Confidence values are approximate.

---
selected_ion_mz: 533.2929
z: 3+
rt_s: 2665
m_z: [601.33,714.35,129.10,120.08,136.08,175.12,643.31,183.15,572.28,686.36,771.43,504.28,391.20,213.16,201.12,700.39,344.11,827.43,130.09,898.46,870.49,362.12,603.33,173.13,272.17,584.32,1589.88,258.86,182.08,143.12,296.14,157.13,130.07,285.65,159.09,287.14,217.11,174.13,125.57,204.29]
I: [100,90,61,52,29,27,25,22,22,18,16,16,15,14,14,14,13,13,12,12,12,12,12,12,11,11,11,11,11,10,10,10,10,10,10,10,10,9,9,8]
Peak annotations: 175.12 is y1, 391.20 is y3, 504.28 is y4, 601.33 is y5, 700.39 is y6, 771.43 is y7, 572.28 is b5, 643.31 is b6, 714.35 is b7, 827.43 is b8, 898.46 is b9, 287.14 is y2-NH3, 686.36 is a7, 173.13 is internal LS-CO, 201.12 is internal LS
Match: RQATDAALAVPLSER
Est. probability: 99%
Other contenders: none
Modified residues: none; Molecular formula: C67H116N22O23; Calculated monoisotopic mass: 1596.8584 Da; Precursor mass error: -0.9 ppm; Explained intensity: 51%; Bonds covered: 9 of 14; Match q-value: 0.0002; Protein: FAD-linked oxidoreductase fmqD (fmqD, Q4WLW6)

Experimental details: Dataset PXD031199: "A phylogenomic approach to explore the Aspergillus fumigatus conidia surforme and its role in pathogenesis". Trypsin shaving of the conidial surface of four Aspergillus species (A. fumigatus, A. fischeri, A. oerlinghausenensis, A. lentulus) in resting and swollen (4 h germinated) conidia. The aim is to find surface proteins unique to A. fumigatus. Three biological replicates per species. Sample conditions: material: conidial surface peptides (trypsin shaving); medium: potato dextrose agar. Enzymatic digestion was performed using trypsin. The instrument in this experiment was Q Exactive HF.